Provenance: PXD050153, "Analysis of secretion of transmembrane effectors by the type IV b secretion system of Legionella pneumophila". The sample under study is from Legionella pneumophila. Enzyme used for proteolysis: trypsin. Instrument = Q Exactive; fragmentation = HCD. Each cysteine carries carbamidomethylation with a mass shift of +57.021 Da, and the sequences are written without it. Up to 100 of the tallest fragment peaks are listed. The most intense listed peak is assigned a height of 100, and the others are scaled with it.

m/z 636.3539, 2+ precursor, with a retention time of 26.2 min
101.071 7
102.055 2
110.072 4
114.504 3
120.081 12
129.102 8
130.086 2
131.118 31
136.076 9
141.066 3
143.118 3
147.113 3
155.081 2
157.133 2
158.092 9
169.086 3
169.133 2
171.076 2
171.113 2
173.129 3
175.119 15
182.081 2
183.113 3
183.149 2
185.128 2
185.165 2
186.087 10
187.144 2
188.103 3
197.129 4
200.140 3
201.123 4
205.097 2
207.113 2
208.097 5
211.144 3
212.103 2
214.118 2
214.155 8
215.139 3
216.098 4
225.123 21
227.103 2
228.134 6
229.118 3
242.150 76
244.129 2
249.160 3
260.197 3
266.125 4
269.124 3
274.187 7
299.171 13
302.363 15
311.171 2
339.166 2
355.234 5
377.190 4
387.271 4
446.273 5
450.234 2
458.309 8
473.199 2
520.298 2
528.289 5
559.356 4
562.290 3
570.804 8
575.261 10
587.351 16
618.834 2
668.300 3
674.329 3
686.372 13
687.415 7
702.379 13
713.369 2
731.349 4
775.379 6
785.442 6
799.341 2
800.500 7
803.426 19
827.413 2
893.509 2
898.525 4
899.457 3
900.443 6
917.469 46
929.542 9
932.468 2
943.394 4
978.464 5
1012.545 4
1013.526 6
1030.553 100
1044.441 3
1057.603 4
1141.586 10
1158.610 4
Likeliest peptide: IQLNTDEAIVR, probability 0.99
PTMs: none
Elemental formula: C54H94N16O19
Error: +4.0 ppm
Intensity explained: 57%
Cleavages seen: 10 of 10
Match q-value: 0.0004
Specificity: one end was not made by the enzyme
Order not shown by the fragments: none
Identified fragments: immonium Q (101.071) | immonium E (102.055) | internal AI-CO (157.133) | y1-NH3 (158.092) | y1 (175.119) | internal AI (185.128) | internal NT-CO (188.103) | internal LN-CO (200.140) | a2 (214.155) | internal NT (216.098) | b2-NH3 (225.123) | internal LN (228.134) | b2 (242.150) | y2 (274.187) | b3 (355.234) | y3 (387.271) | y8-H2O++ (450.234) | y4 (458.309) | y10-H2O++ (570.804) | y5 (587.351) | y6 (702.379) | y7 (803.426) | y8-H2O (899.457) | y8-NH3 (900.443) | y8 (917.469) | y9-H2O (1012.545) | y9-NH3 (1013.526) | y9 (1030.553) | y10-NH3 (1141.586) | y10 (1158.610)